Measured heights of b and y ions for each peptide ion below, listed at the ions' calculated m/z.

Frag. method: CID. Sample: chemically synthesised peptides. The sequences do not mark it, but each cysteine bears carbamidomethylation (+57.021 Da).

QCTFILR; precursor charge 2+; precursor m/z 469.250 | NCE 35
175.119 17 y1+
274.681 1 y4++
288.203 100 y2+
289.096 21 b2+
325.205 3 y5++
390.144 1 b3+
401.287 67 y3+
537.213 1 b4+
548.355 27 y4+
649.403 39 y5+
650.297 14 b5+
763.381 2 b6+
809.434 1 y6+

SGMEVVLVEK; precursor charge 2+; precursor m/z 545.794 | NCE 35
276.101 34 b3+
276.155 34 y2+
294.192 1 y5++
375.224 39 y3+
405.144 31 b4+
408.247 1 y7++
473.768 65 y8++
488.308 49 y4+
502.278 2 y9++
504.212 47 b5+
587.376 82 y5+
603.281 29 b6+
686.445 68 y6+
716.365 30 b7+
815.433 100 b8+
815.487 100 y7+
944.476 12 b9+
946.528 7 y8+
1003.549 1 y9+

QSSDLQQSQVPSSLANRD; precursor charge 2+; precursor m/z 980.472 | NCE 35
290.146 1 y2+
303.130 1 b3+
404.189 2 y3+
418.157 1 b4+
475.226 5 y4+
479.751 1 y9++
531.241 1 b5+
588.310 2 y5+
651.326 1 y12++
659.299 2 b6+
675.342 3 y6+
715.355 1 y13++
762.374 2 y7+
771.897 1 y14++
787.358 2 b7+
829.411 1 y15++
859.427 100 y8+
872.927 2 y16++
874.390 1 b8+
913.953 5 b17++
916.443 1 y17++
958.495 13 y9+
1002.449 2 b9+
1086.554 5 y10+
1101.517 22 b10+
1173.586 12 y11+
1198.570 1 b11+
1285.602 2 b12+
1301.644 6 y12+
1372.634 1 b13+
1429.703 3 y13+
1485.718 2 b14+
1542.787 2 y14+
1556.755 1 b15+
1657.814 1 y15+
1670.798 1 b16+
1744.846 1 y16+
1831.878 1 y17+

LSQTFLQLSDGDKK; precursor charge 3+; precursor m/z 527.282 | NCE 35
147.113 1 y1+
201.123 8 b2+
224.132 1 y4++
275.208 6 y2+
325.161 1 y6++
329.182 1 b3+
381.703 1 y7++
390.235 1 y3+
430.230 2 b4+
445.733 1 y8++
447.256 2 y4+
502.275 4 y9++
562.283 1 y5+
575.809 5 y10++
577.298 2 b5+
626.333 36 y11++
649.315 3 y6+
690.362 100 y12++
690.382 100 b6+
717.367 2 b13++
733.878 69 y13++
762.399 2 y7+
818.441 2 b7+
890.458 1 y8+
931.525 1 b8+
1003.542 1 y9+
1018.557 1 b9+
1133.584 1 b10+
1150.610 1 y10+
1251.658 1 y11+
1305.632 1 b12+

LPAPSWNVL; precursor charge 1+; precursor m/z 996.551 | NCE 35
282.181 1 b3+
379.234 1 b4+
466.266 5 b5+
531.293 3 y4+
618.325 1 y5+
652.345 15 b6+
715.377 100 y6+
766.388 20 b7+
786.414 23 y7+
865.457 72 b8+
883.467 24 y8+